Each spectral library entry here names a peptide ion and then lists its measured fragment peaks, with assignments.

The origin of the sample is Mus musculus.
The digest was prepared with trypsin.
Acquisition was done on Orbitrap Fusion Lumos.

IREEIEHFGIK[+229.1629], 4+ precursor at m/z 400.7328
    120.081, 41 [imm. F]
    136.076, 5
    138.003, 3
    138.256, 3
    151.896, 3
    157.109, 4
    157.126, 5
    158.092, 4
    165.962, 3
    166.061, 3
    168.189, 3
    175.119, 10
    188.160, 3
    192.634, 3
    206.031, 3
    221.104, 18
    230.170, 41 [cleaved tag]
    248.181, 15
    249.098, 19 [EH-H2O internal]
    253.166, 23 [b2-NH3]
    267.109, 13 [EH internal]
    269.125, 4
    270.193, 10 [b2]
    273.213, 4
    273.426, 3
    286.151, 3 [RE internal]
    315.260, 4
    331.254, 6
    343.254, 4
    359.250, 5 [y1-NH3]
    366.850, 3
    371.241, 5 [a3]
    375.274, 3
    376.276, 100 [y1]
    387.199, 5
    392.235, 7
    402.965, 8
    414.291, 3
    415.194, 8 [REE internal]
    418.996, 46
    419.014, 5
    431.234, 4
    440.237, 4
    454.236, 10 [b7++]
    489.360, 8 [y2]
    500.284, 17 [a4]
    511.249, 3 [b4-NH3]
    528.278, 26 [b4]
    543.334, 6
    546.382, 27 [y3]
    629.326, 8
    639.309, 5
    641.363, 11 [b5]
    657.321, 10
    693.451, 15 [y4]
    742.410, 15 [a6]
    752.396, 6 [b6-H2O]
    770.406, 39 [b6]
    879.469, 4 [a7]
    907.465, 7 [b7]
    920.250, 4
    1261.603, 3
    1265.618, 3
    1454.498, 3
How sure: almost certain

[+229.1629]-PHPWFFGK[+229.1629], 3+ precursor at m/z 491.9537
    120.081, 26 [imm. F]
    125.071, 13
    133.043, 2
    136.076, 2
    144.081, 1
    155.082, 2
    159.092, 16 [imm. W]
    170.060, 2
    173.150, 4
    175.157, 2
    176.160, 4
    186.153, 2
    187.087, 2
    188.160, 3
    207.125, 2 [HP-CO internal]
    218.648, 17
    229.167, 2
    230.171, 55 [cleaved tag]
    232.645, 10 [b2++]
    234.128, 1
    235.119, 1 [HP internal]
    238.134, 2
    248.181, 18
    256.145, 31 [PW-CO internal]
    267.150, 2
    281.172, 3 [b3++]
    284.140, 19 [PW internal]
    289.134, 3
    306.160, 3
    315.682, 2
    327.224, 3 [b1]
    329.239, 2
    343.255, 3
    351.208, 2
    352.216, 2
    358.230, 2
    360.214, 23
    374.211, 6 [b4++]
    376.277, 13 [y1]
    420.293, 4
    426.292, 1
    431.208, 3 [PWF internal]
    433.298, 46 [y2]
    436.288, 59 [a2]
    447.745, 2 [b5++]
    463.280, 2
    464.282, 100 [b2]
    471.313, 3
    556.366, 3
    557.370, 3
    561.335, 2 [b3]
    580.367, 45 [y3]
    619.385, 2
    655.435, 2
    656.438, 5
    719.420, 4 [a4]
    726.472, 2
    727.435, 30 [y4]
    727.476, 3
    737.430, 2 [precursor++]
    747.415, 2 [b4]
    798.512, 2
    866.488, 2
    913.514, 5 [y5]
How sure: almost certain